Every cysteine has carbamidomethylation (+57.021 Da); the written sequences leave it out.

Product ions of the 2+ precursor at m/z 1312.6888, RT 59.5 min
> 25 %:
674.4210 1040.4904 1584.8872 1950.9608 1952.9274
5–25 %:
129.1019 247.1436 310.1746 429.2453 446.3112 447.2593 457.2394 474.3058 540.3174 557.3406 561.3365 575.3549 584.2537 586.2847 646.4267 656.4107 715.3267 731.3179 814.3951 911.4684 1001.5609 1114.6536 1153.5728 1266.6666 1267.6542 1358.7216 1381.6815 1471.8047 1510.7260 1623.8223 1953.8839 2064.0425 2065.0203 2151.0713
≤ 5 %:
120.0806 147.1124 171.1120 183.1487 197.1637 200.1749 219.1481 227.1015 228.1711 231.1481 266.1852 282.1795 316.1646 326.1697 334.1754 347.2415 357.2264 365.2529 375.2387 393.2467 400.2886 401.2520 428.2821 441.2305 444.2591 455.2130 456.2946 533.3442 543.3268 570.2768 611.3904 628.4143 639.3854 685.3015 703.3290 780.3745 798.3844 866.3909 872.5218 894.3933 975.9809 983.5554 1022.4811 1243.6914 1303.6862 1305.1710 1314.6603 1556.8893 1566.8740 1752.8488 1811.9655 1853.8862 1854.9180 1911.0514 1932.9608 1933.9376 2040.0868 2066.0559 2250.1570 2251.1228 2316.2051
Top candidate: KVFVSLPTELEDLIPEVEEFYK, 99%
Modified residues: none; Theoretical neutral mass: 2623.3673 Da; Bonds covered: 19 of 21; Organism: Homo sapiens
Peak annotations:
m/z 147.1124: y1
m/z 310.1746: y2
m/z 457.2394: y3
m/z 586.2847: y4
m/z 715.3267: y5
m/z 814.3951: y6
m/z 1040.4904: y8
m/z 1153.5728: y9
m/z 1266.6666: y10
m/z 1381.6815: y11
m/z 1510.7260: y12
m/z 1623.8223: y13
m/z 1752.8488: y14
m/z 1853.8862: y15
m/z 1950.9608: y16
m/z 975.9809: y16(2+)
m/z 2064.0425: y17
m/z 2151.0713: y18
m/z 2250.1570: y19
m/z 228.1711: b2
m/z 375.2387: b3
m/z 474.3058: b4
m/z 561.3365: b5
m/z 674.4210: b6
m/z 872.5218: b8
m/z 1001.5609: b9
m/z 1114.6536: b10
m/z 1243.6914: b11
m/z 1358.7216: b12
m/z 1471.8047: b13
m/z 1584.8872: b14
m/z 129.1019: y1-H2O
m/z 1022.4811: y8-H2O
m/z 1932.9608: y16-H2O
m/z 1933.9376: y16-NH3
m/z 357.2264: b3-H2O
m/z 456.2946: b4-H2O
m/z 543.3268: b5-H2O
m/z 656.4107: b6-H2O
m/z 983.5554: b9-H2O
m/z 1566.8740: b14-H2O
m/z 200.1749: a2
m/z 347.2415: a3
m/z 446.3112: a4
m/z 533.3442: a5
m/z 646.4267: a6
m/z 1556.8893: a14
m/z 1303.6862: prec-H2O(2+)
m/z 219.1481: internal VF-CO
m/z 227.1015: internal PE
m/z 247.1436: internal VF
m/z 316.1646: internal FVS-H2O
m/z 326.1697: internal PEV
m/z 334.1754: internal FVS
m/z 441.2305: internal LPTE
m/z 447.2593: internal FVSL
m/z 455.2130: internal PEVE
m/z 570.2768: internal PTELE
m/z 584.2537: internal PEVEE
m/z 685.3015: internal PTELED
m/z 731.3179: internal PEVEEF
m/z 120.0806: immonium F

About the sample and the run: This one is from Homo sapiens. Fragmentation mode: HCD.